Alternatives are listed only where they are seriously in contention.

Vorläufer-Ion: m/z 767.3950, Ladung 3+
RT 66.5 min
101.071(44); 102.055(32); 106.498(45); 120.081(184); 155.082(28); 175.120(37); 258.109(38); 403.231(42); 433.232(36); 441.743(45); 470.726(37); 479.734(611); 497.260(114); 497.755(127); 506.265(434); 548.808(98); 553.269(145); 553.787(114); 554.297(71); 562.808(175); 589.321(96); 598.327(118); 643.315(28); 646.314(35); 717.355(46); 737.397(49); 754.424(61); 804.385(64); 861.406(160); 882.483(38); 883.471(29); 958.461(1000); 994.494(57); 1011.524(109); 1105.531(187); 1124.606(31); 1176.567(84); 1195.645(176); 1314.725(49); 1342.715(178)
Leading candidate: QIERQVQELAFPGSAQDVER, almost certain
Modifications: none
Molecular formula: C98H158N30O34
Mass error: +3.3 ppm
Explained intensity: 94%
Bonds covered: 12 of 19
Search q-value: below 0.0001
Identified fragments: [(958.46, "y9"), (479.73, "y9++"), (506.27, "b8++"), (1105.53, "y10"), (120.08, "imm(F)"), (1342.72, "b11"), (1195.65, "b10"), (562.81, "b9++"), (861.41, "y8"), (553.27, "y10++"), (497.76, "b8-NH3++"), (598.33, "b10++"), (497.26, "b8-H2O++"), (1011.52, "b8"), (589.32, "b10-H2O++"), (1176.57, "y11"), (554.30, "b9-NH3++"), (804.39, "y7"), (754.42, "b6"), (994.49, "b8-NH3"), (737.40, "b6-NH3"), (1314.73, "a11"), (717.36, "y6"), (441.74, "b7++"), (101.07, "a1"), (403.23, "y3"), (882.48, "b7"), (258.11, "internal-QE"), (470.73, "y9-H2O++"), (175.12, "y1"), (433.23, "b7-NH3++"), (646.31, "y5"), (102.06, "imm(E)"), (1124.61, "b9"), (155.08, "internal-PG")]

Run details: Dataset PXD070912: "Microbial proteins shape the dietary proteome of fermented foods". Experimental condition: material: tempeh; extract: SDS lysate, S-Trap tryptic peptides. Cleavage enzyme: trypsin. Fragmentation was carried out by HCD, with Orbitrap Exploris 480 as the instrument.